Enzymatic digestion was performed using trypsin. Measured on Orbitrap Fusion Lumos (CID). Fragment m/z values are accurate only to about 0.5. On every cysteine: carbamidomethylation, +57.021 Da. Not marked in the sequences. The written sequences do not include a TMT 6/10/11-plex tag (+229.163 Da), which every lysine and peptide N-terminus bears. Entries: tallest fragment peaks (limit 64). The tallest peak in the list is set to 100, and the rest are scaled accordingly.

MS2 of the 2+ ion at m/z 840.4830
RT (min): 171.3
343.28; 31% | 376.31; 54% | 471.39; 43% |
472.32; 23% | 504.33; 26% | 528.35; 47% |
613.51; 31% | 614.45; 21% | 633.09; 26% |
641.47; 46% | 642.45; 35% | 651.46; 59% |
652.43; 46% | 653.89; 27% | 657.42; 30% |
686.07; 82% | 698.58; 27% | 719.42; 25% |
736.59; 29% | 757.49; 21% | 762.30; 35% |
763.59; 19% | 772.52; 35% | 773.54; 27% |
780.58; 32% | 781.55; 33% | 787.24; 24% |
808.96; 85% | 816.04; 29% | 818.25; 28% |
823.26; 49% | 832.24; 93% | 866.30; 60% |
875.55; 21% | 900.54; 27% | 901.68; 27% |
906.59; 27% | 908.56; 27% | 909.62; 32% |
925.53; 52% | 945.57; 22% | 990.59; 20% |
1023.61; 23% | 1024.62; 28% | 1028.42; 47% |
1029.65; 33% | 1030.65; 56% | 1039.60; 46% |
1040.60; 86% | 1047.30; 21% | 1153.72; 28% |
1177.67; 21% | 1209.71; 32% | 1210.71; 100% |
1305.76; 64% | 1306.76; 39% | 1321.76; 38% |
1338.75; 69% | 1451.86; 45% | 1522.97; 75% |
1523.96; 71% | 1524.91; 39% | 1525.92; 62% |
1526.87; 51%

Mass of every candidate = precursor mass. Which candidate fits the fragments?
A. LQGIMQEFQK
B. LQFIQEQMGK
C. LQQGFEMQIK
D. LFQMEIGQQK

Answer A: LQGIMQEFQK.

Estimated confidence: 99%
Fragment matches: 343.28 b1, 376.31 y1, 471.39 b2, 504.33 y2, 528.35 b3, 613.51 a4, 641.47 b4, 651.46 y3, 772.52 b5, 780.58 y4, 900.54 b6, 908.56 y5, 1039.60 y6, 1209.71 y8